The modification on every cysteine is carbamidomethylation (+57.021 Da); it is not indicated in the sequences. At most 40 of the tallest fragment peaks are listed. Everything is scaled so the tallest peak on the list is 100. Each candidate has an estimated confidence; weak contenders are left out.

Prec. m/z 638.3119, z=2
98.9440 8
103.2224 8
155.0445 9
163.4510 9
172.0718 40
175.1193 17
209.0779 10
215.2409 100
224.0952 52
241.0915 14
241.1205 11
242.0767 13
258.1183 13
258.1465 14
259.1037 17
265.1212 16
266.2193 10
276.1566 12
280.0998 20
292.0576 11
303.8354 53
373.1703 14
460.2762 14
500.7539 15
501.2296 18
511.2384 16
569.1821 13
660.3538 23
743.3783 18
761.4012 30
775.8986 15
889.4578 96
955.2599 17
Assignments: {"y2": 276.1566, "y4": 460.2762, "y6": 660.3538, "y7": 761.4012, "y9": 889.4578, "b2": 172.0718, "b3": 259.1037, "y2-H2O": 258.1465, "y10-NH3++": 500.7539, "b2-NH3": 155.0445, "b3-H2O": 241.0915, "b3-NH3": 242.0767, "internal ATAE": 373.1703}
What it could be:
1) GNSQGATAEAIEK (0.99)
PTMs: none
Calculated monoisotopic mass: 1274.6103 Da
Intensity explained: 42%
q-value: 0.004
Protein match: Collagen alpha-1(VI) chain (Col6a1, Q04857)
Stretches of unproven order: G1-N2, G5-A6, A8-E9, A10-I11, E12-K13

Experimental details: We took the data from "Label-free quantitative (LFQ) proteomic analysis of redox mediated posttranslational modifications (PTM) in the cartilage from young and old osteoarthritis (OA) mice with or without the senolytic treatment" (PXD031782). Taxon: Mus musculus. Conditions of this sample: strain: C57BL/6; material: knee joint cartilage; health: osteoarthritis (anterior cruciate ligament transection). Digestion of the proteins employed trypsin. Mass spectrometer: Q Exactive HF.